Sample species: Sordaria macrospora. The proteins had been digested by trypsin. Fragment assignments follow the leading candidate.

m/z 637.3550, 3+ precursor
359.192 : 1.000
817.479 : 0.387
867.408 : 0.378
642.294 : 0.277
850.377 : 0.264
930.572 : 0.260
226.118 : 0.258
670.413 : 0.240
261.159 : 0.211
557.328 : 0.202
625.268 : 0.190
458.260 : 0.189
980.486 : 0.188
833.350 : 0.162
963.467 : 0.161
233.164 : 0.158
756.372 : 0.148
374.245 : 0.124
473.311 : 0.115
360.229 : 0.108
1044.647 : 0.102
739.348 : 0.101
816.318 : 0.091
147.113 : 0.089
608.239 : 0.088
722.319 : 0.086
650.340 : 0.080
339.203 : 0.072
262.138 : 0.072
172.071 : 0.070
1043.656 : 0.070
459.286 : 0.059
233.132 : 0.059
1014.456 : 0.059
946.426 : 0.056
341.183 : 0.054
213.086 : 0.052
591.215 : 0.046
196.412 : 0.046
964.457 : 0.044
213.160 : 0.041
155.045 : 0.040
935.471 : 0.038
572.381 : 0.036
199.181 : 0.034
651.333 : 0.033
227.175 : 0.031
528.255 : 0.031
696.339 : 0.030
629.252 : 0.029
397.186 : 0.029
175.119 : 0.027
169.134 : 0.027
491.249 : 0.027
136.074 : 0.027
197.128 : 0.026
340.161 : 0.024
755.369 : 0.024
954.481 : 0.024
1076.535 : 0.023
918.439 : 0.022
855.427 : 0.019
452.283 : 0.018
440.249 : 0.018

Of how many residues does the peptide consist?
Peptide length = 17 residues.

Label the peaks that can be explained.
y3: 359.192
y7: 817.479
b8: 867.408
b6: 642.294
b8-NH3: 850.377
y8: 930.572
internal PQ: 226.118
y6: 670.413
internal IF: 261.159
y5: 557.328
b6-NH3: 625.268
y4: 458.260
b9: 980.486
b9-NH3: 963.467
internal IF-CO: 233.164
internal IIF: 374.245
internal IFIV: 473.311
internal FIV: 360.229
b7: 739.348
y1: 147.113
b7-NH3: 722.319
internal PQI: 339.203
y2: 262.138
b2: 172.071
y9: 1043.656
y3-H2O: 341.183
internal PD: 213.086
internal IV: 213.160
b2-NH3: 155.045
internal II-CO: 199.181
internal II: 227.175
b5: 528.255
b4-NH3: 397.186
internal VP-CO: 169.134
internal VP: 197.128
internal NPQ: 340.161
internal PQII: 452.283
y4-H2O: 440.249

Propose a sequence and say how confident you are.
GNNKNNPQIIFIVVPDK
How sure: secure